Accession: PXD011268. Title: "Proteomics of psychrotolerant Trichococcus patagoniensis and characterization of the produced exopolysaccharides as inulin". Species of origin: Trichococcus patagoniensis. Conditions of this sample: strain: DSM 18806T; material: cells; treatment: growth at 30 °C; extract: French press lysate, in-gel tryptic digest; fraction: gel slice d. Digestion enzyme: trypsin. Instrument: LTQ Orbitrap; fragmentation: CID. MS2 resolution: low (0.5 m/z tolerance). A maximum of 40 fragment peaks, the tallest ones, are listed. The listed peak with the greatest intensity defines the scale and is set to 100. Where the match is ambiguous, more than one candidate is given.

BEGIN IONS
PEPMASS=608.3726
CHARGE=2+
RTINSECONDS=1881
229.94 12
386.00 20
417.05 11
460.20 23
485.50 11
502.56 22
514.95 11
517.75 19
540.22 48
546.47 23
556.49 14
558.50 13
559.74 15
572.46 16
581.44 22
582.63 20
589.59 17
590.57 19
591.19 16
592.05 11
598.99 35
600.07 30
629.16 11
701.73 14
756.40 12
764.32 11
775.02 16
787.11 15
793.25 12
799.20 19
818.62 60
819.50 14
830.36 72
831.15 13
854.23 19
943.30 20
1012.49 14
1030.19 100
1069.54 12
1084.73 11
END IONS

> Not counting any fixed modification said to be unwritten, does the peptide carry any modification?
No.

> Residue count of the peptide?
12 residues.

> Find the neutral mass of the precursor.
Neutral mass: 1214.731 Da; formula: (m/z − 1.00728) × 2.

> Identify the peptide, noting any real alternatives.
GKSIGEAISILK
Chance of being right: 0.99
Competing matches: none found

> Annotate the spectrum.
460.20 [y4+] | 830.36 [y8+] | 943.30 [y9+] | 1030.19 [y10+] | 386.00 [b4+] | 756.40 [b8+] | 1069.54 [b11+] | 1012.49 [y10-H2O+] | 598.99 [precursor-H2O++]

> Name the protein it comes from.
Large ribosomal subunit protein uL22 (rplV, A0A2T5IP96), residues 31 to 42.

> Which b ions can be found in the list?
b4, b8 and b11.

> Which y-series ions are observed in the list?
y4, y8, y9 and y10.

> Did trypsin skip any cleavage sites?
1: after K2.